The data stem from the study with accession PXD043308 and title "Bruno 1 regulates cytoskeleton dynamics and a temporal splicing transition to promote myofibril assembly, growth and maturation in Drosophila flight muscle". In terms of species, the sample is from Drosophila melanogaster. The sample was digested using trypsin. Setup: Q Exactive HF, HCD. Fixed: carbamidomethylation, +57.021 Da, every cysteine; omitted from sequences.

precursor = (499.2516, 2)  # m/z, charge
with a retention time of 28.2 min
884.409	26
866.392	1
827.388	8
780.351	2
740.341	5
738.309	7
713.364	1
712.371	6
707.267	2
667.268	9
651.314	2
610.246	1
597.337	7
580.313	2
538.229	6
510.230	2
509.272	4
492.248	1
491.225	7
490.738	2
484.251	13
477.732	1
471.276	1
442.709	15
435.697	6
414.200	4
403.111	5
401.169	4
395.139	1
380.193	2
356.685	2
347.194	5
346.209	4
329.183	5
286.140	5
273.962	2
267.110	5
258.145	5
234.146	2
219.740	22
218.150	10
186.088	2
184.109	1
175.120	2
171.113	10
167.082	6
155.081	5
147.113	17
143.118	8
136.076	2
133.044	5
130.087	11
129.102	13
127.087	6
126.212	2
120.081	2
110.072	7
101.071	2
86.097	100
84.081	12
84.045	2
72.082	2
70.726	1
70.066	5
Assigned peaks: 84.045 imm. E-18, 84.081 imm. K-17, 86.097 imm. L/I, 110.072 imm. H, 129.102 y1-18, 130.087 y1-17, 143.118 a2, 147.113 y1, 171.113 b2, 218.150 y2, 258.145 a3, 267.110 int(HE), 286.140 b3, 329.183 y3-18, 347.194 y3, 356.685 y6^2, 380.193 int(LHE), 401.169 b4, 414.200 y7^2, 442.709 y8^2, 484.251 y4, 490.738 parent-17^2, 580.313 y5-17, 597.337 y5, 651.314 b6, 712.371 y6, 780.351 b7, 827.388 y7, 866.392 y8-18, 884.409 y8
Peptide matches:
1. LGDDLHEAK | 99%
Elemental formula: C42H68N12O16
Intensity explained: 70%
Source protein: Paramyosin, long form (Prm, P35415)